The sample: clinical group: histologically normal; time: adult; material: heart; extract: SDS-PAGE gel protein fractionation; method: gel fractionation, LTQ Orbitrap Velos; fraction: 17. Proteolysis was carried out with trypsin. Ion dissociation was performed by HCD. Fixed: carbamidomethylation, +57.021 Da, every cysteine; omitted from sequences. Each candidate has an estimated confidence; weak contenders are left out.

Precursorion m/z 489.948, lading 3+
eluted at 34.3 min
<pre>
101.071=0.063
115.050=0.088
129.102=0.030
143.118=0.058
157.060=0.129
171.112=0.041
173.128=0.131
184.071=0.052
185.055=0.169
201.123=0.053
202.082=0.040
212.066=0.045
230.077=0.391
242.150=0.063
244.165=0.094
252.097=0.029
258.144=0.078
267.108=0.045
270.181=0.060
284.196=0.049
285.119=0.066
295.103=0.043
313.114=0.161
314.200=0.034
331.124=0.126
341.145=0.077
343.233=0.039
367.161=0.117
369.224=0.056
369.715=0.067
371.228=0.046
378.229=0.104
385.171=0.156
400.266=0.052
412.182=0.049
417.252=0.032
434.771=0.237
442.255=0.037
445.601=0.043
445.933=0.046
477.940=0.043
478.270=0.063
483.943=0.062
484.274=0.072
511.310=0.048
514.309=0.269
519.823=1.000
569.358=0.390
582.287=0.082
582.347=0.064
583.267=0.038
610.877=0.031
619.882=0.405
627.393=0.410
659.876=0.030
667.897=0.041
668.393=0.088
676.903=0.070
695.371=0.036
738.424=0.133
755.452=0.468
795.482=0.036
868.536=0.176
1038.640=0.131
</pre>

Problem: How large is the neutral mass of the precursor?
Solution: Using (m/z − 1.00728) × 3, the mass is 1466.822 Da.

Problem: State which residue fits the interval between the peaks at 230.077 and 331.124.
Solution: The gap equals 101.047 and corresponds to threonine (T), which has a residue mass of 101.048.

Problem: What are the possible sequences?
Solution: N[+0.9840]NTVGLIQLNRPK, probable; alternatively NN[+0.9840]TVGLIQLNRPK, unlikely
The site of the modification is ambiguous.

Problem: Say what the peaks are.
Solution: 101.071 imm. Q; 129.102 y1-18; 143.118 GL-28 internal; 171.112 GL internal; 173.128 TV-28 internal; 201.123 TV internal; 202.082 a2; 212.066 b2-18; 230.077 b2; 242.150 IQ internal; 244.165 y2; 258.144 TVG internal; 270.181 VGL internal; 284.196 GLI internal; 313.114 b3-18; 314.200 y5^2; 331.124 b3; 369.715 y6-17^2; 371.228 TVGL internal; 378.229 y6^2; 400.266 y3; 412.182 b4-18; 434.771 y7^2; 483.943 precursor-18^3; 484.274 precursor-17^3; 511.310 y9-17^2; 514.309 y4; 519.823 y9^2; 569.358 y10^2; 582.287 b6-18; 583.267 b6-17; 610.877 y11-18^2; 619.882 y11^2; 627.393 y5; 667.897 y12-18^2; 668.393 y12-17^2; 676.903 y12^2; 695.371 b7-18; 738.424 y6-17; 755.452 y6; 868.536 y7; 1038.640 y9

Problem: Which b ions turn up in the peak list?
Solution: b2 and b3.

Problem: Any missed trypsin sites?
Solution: None.